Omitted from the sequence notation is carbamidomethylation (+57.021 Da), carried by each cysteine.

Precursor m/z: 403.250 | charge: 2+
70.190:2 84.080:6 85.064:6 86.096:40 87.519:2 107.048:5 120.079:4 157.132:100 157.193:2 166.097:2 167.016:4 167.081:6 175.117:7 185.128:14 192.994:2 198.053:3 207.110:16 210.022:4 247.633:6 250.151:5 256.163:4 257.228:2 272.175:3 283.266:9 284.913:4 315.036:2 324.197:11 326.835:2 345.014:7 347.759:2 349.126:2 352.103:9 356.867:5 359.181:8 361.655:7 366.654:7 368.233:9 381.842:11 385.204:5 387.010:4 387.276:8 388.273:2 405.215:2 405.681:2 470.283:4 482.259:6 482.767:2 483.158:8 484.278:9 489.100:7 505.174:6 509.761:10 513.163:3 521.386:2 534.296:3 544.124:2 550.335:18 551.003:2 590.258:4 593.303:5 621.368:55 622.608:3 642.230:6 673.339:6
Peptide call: AIAYVIR (moderate, 75%)
Peak labels: 175.117 -> y1; 387.276 -> y3; 550.335 -> y4; 621.368 -> y5; 185.128 -> b2; 256.163 -> b3; 157.132 -> a2; 86.096 -> immonium L/I

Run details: Biological source: Haloferax mediterranei ATCC 33500. The sample: strain: R-4 (ATCC 33500); material: membrane fraction (detergent micelles); genotype: wild type; treatment: anaerobic with 50 mM nitrate (denitrifying); time: 6 days anaerobic incubation; medium: 20% salt water with 0.5% yeast extract; extract: Triton X-100 solubilised membrane proteins; method: reversed-phase peptide LC, positive ESI QTOF, Auto MS/MS. enzyme=trypsin. Fragmentation was done with CID.